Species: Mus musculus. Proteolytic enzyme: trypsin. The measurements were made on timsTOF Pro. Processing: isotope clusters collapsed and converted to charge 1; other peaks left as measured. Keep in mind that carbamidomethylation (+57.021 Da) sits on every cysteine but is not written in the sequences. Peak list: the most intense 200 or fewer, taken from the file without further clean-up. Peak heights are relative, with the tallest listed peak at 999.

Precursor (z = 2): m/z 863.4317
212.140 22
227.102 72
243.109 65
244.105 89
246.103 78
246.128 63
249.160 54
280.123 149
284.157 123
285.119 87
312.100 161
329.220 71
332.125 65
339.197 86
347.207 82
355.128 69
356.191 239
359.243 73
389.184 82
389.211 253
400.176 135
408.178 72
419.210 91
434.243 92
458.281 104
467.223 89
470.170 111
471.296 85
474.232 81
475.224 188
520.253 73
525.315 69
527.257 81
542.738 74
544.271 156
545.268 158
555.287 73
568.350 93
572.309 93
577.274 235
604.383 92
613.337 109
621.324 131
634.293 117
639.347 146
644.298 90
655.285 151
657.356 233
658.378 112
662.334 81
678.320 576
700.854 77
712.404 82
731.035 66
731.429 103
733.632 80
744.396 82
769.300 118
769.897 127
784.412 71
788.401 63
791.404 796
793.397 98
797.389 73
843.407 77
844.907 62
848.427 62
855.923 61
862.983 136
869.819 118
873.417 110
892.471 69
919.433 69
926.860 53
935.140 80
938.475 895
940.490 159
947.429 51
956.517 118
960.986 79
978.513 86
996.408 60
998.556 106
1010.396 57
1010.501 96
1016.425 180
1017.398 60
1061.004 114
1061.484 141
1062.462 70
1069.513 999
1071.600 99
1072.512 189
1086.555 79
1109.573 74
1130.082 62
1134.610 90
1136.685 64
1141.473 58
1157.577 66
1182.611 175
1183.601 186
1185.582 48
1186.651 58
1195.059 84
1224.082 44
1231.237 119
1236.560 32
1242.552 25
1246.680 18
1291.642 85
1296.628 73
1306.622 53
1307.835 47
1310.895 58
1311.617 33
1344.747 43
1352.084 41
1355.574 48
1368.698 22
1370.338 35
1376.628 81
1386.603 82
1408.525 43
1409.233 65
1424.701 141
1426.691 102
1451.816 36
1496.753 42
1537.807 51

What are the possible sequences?
STIGGQIMFLTGMVDR (0.99)

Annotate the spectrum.
y9 = 1069.513, y8 = 938.475, y7 = 791.404, y6 = 678.320, y3 = 389.211, internal IGGQ = 356.191, y5 = 577.274, b7 = 657.356, b6 = 544.271, b7-H2O = 639.347, y13 = 1424.701, b3-H2O = 284.157, internal TGMV = 389.184, y4 = 520.253, internal GGQ = 243.109, b8 = 788.401

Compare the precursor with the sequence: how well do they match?
A theoretical m/z of 863.4368 puts the error at -5.9 ppm.

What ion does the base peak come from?
The peak at m/z 1069.513 is the ion y9, which here means the last 9 residues (MFLTGMVDR), charge 1+.

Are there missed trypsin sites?
Missed sites: 0.

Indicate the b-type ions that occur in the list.
b6, b7 and b8.